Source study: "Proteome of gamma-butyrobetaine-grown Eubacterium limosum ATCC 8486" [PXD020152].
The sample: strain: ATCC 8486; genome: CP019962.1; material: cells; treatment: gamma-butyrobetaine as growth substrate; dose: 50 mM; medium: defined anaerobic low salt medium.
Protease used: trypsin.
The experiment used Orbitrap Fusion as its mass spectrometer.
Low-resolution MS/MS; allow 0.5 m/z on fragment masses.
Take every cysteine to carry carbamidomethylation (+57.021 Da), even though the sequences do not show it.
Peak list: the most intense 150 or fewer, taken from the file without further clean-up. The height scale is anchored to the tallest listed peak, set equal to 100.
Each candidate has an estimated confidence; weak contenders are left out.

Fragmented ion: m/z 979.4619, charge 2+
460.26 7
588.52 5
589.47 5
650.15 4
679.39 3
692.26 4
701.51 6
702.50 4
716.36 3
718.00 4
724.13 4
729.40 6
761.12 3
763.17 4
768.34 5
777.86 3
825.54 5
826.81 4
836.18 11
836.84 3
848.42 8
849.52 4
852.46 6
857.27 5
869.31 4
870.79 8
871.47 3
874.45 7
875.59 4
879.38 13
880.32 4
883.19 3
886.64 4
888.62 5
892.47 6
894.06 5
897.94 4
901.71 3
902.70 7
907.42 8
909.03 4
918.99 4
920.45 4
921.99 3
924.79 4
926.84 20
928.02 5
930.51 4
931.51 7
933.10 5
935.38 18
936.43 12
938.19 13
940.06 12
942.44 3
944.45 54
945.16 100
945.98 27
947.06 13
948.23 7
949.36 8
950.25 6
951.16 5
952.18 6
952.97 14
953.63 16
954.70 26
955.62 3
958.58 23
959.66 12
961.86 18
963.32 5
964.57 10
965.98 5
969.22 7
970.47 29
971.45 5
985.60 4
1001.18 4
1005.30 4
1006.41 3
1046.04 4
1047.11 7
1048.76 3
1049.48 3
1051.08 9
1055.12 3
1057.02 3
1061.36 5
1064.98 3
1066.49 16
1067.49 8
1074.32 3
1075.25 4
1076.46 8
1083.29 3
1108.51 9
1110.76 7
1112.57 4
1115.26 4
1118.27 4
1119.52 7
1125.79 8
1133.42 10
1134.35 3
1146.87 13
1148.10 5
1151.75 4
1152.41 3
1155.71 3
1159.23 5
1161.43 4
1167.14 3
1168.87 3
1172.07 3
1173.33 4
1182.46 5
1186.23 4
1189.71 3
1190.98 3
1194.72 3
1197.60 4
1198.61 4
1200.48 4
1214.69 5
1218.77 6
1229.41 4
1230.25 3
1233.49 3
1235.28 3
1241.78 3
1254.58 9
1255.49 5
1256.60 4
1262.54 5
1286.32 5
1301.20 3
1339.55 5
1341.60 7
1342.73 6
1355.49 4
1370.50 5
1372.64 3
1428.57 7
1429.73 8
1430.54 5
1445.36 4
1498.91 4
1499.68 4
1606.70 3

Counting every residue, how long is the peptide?
19 residues long.

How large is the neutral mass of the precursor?
Result 1956.909 Da; calc: (m/z − 1.00728) × 2.

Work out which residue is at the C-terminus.
Arginine, symbol R.

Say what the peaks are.
mz,ion
460.26,y4+
848.42,y7+ +FLQ
935.38,y8+ +S
1066.49,y9+ +M
1197.60,y10+ +M
1254.58,y11+ +G
1341.60,y12+ +S
1428.57,y13+ +S
836.18,y16++ +GGQ
879.38,y17++ +S
892.47,b10+
1370.50,b14+
970.47,parent-H2O++
849.52,y7+ iso1
936.43,y8+ iso1
1067.49,y9+ iso1
1255.49,y11+ iso1
1342.73,y12+ iso1

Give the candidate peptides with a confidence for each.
{"LSSGGQSSGMMSFLQGLDR": 0.99}